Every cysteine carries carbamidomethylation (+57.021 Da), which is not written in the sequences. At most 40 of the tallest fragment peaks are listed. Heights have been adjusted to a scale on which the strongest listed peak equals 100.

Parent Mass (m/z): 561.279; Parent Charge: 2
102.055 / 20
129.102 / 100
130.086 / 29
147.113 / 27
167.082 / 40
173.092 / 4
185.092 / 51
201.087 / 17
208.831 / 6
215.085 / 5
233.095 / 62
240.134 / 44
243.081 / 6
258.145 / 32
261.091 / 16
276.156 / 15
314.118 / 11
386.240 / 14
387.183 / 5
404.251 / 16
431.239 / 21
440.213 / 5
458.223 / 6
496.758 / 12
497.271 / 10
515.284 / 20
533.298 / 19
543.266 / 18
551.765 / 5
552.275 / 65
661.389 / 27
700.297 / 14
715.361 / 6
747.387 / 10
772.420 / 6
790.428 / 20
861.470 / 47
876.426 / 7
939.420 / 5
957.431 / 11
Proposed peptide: EMAEKEKEK 0.99
PTMs: none; Elemental formula: C46H80N12O18S; Calculated monoisotopic mass: 1120.5434 Da; Explained intensity: 75%; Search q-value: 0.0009; Protein: Moesin (MSN, P26038); Protein's organism: Homo sapiens; Neutral mass: 1120.543 Da
Ions assigned:
102.055 / 20 <a1>
129.102 / 100 <y1-H2O>
130.086 / 29 <y1-NH3>
147.113 / 27 <y1>
167.082 / 40 <?>
173.092 / 4 <AE-CO internal>
185.092 / 51 <?>
201.087 / 17 <AE internal>
208.831 / 6 <?>
215.085 / 5 <?>
233.095 / 62 <a2>
240.134 / 44 <?>
243.081 / 6 <b2-H2O>
258.145 / 32 <y2-H2O>
261.091 / 16 <b2>
276.156 / 15 <y2>
314.118 / 11 <b3-H2O>
386.240 / 14 <y3-H2O>
387.183 / 5 <?>
404.251 / 16 <y3>
431.239 / 21 <y7 2+>
440.213 / 5 <?>
458.223 / 6 <AEKE internal>
496.758 / 12 <y8 2+>
497.271 / 10 <?>
515.284 / 20 <y4-H2O>
533.298 / 19 <y4>
543.266 / 18 <?>
551.765 / 5 <?>
552.275 / 65 <p-H2O 2+>
661.389 / 27 <y5>
700.297 / 14 <b6-H2O>
715.361 / 6 <?>
747.387 / 10 <?>
772.420 / 6 <y6-H2O>
790.428 / 20 <y6>
861.470 / 47 <y7>
876.426 / 7 <?>
939.420 / 5 <?>
957.431 / 11 <b8-H2O>

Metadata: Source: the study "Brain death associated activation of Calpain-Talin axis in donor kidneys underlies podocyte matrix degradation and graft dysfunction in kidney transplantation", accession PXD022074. The specimen is from Homo sapiens. Sample conditions: run type: fraction series; material: kidney cortex biopsy, pooled; fraction: gel slice 10. The peptides result from digestion with trypsin. The instrument was Q Exactive HF.